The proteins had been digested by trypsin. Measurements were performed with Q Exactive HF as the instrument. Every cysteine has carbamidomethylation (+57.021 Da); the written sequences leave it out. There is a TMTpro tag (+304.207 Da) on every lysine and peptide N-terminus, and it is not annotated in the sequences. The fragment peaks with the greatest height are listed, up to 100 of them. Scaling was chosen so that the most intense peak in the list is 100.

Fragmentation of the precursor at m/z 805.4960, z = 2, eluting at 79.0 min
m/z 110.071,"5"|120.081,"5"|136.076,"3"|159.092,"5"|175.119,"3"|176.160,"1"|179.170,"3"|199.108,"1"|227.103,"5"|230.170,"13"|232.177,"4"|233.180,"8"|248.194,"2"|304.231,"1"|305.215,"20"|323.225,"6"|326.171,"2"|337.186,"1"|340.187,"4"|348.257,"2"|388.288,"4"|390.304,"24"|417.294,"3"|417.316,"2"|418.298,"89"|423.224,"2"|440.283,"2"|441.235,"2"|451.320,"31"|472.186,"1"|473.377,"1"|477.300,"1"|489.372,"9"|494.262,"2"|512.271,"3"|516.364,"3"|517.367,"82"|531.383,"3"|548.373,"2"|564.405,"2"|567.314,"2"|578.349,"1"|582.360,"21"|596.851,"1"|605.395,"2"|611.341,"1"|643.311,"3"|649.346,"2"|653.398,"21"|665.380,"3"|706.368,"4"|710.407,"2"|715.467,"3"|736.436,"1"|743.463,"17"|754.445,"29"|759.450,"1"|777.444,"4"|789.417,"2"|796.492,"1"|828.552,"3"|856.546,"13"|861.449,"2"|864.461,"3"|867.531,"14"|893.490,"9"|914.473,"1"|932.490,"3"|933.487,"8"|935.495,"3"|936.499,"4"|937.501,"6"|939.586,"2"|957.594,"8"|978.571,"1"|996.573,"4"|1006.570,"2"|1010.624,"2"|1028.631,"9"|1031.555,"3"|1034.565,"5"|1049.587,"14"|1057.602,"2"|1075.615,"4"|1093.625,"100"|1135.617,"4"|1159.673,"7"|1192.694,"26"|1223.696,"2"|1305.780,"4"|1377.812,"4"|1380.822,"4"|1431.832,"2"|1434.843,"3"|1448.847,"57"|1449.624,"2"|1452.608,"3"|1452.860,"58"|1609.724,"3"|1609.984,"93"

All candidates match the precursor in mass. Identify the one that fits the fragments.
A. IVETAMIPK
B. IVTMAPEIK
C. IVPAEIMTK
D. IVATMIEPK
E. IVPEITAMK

Answer: E

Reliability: 99%
Labelled peaks:
int. PE-CO	199.108
int. PE	227.103
intact tag	305.215
int. VPE	326.171
int. PEI	340.187
a1+	390.304
b1+	418.298
int. PEIT	441.235
y1+	451.320
a2+	489.372
int. PEITA	512.271
b2+	517.367
y2+	582.360
y8++	596.851
int. PEITAM	643.311
y3+	653.398
a4+	715.467
y4-H2O+	736.436
b4+	743.463
y4+	754.445
precursor-H2O++	796.492
a5+	828.552
b5+	856.546
y5+	867.531
b6-H2O+	939.586
b6+	957.594
y6-H2O+	978.571
y6+	996.573
b7-H2O+	1010.624
b7+	1028.631
y7-H2O+	1075.615
y7+	1093.625
b8+	1159.673
y8+	1192.694
precursor+	1609.984